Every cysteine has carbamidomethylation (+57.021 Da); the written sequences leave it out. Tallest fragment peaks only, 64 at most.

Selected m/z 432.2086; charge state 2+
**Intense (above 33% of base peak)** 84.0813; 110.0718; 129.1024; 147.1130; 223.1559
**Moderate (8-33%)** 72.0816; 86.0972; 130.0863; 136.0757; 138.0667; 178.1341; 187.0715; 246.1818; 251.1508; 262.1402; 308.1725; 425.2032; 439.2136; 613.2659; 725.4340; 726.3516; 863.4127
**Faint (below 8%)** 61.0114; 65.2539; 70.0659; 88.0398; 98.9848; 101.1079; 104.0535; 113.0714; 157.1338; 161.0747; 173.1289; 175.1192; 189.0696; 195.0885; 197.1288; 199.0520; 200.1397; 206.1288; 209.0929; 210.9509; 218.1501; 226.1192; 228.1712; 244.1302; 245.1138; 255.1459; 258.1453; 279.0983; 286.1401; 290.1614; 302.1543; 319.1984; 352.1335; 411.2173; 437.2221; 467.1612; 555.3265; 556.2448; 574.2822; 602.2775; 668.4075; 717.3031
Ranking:
#1 HIGMYDK (99%)
Modifications: none
Formula: C38H58N10O11S
Calculated mass: 862.4007 Da
Precursor mass error: +2.2 ppm
Share of listed intensity explained: 78%
Protein: Tetratricopeptide repeat protein (FUT82_09805, A0A0B7GSI5)
Location: 289-295
Measured neutral mass: 862.403 Da
Residues whose order the peaks leave open: none
Fragment ions: 84.0813 -> immonium K-17, 86.0972 -> immonium L/I, 88.0398 -> immonium D, 101.1079 -> immonium K, 104.0535 -> immonium M, 110.0718 -> immonium H, 129.1024 -> y1-18, 130.0863 -> y1-17, 136.0757 -> immonium Y, 147.1130 -> y1, 161.0747 -> internal GM-28, 189.0696 -> internal GM, 223.1559 -> a2, 244.1302 -> y2-18, 245.1138 -> y2-17, 251.1508 -> b2, 262.1402 -> y2, 279.0983 -> internal YD, 290.1614 -> b3-18, 302.1543 -> internal IGM, 308.1725 -> b3, 352.1335 -> internal GMY, 411.2173 -> a4, 425.2032 -> y3, 439.2136 -> b4, 467.1612 -> internal GMYD, 556.2448 -> y4, 574.2822 -> a5, 602.2775 -> b5, 613.2659 -> y5, 717.3031 -> b6, 726.3516 -> y6, 863.4127 -> prec

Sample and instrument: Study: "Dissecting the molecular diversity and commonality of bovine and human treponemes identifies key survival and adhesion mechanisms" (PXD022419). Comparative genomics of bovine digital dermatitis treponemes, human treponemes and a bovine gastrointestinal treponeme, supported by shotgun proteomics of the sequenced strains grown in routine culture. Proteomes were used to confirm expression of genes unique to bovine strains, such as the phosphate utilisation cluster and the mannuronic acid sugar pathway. Recorded for this sample: organism: Treponema phagedenis; material: cell pellet. The peptides come from proteins digested with trypsin. Data were collected on Q Exactive.